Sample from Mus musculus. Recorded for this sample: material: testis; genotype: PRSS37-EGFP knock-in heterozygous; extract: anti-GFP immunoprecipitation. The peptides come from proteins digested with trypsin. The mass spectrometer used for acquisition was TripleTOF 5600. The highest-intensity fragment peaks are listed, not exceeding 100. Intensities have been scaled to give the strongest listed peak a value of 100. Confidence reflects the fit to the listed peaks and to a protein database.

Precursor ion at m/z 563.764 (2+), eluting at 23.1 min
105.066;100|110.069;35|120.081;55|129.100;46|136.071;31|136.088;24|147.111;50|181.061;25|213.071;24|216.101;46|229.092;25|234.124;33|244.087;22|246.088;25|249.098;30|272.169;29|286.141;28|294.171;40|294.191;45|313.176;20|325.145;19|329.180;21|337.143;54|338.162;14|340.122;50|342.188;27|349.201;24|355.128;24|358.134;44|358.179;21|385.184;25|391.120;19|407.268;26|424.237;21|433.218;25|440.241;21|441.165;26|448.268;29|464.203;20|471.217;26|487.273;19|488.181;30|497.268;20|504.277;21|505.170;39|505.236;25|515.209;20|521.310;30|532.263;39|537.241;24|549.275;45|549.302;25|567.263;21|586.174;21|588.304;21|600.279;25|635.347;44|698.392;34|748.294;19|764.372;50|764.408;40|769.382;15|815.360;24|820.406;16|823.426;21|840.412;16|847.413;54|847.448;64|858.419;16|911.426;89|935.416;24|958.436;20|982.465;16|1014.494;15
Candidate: SQM[Oxidation]ENNIFK (99%)
Modifications: oxidation on M3 | Elemental formula: C47H75N13O17S | Calculated mass: 1125.5125 Da | Intensity explained: 18% | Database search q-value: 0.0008 | Protein's organism: Mus musculus | Residues the ladder does not order: S1-Q2, I7-F8
Peak labels: immonium F 120.081, y1 147.111, b2 216.101, y3 407.268, y4-NH3 504.277, y4 521.310, y5 635.347, y6 764.408, y7 911.426